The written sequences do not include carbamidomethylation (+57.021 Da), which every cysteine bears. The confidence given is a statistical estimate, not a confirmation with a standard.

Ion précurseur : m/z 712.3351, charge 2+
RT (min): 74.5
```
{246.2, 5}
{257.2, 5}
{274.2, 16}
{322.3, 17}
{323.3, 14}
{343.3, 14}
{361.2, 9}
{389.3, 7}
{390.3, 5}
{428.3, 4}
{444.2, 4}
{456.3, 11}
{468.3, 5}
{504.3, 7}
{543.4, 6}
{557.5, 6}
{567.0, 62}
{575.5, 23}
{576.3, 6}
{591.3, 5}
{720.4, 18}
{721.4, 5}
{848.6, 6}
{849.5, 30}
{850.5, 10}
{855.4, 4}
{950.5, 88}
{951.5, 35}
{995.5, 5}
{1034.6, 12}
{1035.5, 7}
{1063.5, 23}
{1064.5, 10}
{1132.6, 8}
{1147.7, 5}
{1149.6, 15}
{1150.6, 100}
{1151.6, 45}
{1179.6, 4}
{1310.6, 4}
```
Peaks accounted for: y_10+ 1150.6, y_8+ 950.5, y_10-H2O++ 567.0, y_10+ M+1 1151.6, y_8+ M+1 951.5, y_7+ 849.5, b_5+ 575.5, y_9+ 1063.5, y_6+ 720.4, b_2+ 274.2, b_3-H2O+ 343.3, b_4-H2O+ 456.3, y_9+ M+1 1064.5, y_7+ M+1 850.5, b_3+ 361.2, y_10-H2O+ 1132.6, b_9+ 1035.5, y_3+ 389.3, y_4+ 504.3, b_5-H2O+ 557.5, b_5+ M+1 576.3, y_5+ 591.3, b_2-NH3+ 257.2, y_6+ M+1 721.4, a_2+ 246.2, y_11+ 1310.6
Best hit: ICSITEESDLEK
Assignment confidence: near certain, 99%
Alternative assignments: none in contention
Mods: only the fixed ones
Formula: C58H98N14O25S
Mass error: +0.6 ppm
Cleavages seen: 9 of 11
Observed mass: 1422.656 Da
Residues the ladder does not order: L10-K12

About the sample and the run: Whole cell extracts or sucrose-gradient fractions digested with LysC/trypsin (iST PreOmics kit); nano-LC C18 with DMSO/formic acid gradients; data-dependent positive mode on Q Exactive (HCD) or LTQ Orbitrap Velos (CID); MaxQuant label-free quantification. Cleavage enzyme: trypsin. The data were collected using CID fragmentation. Fragment masses are of low resolution, good to about 0.5 m/z.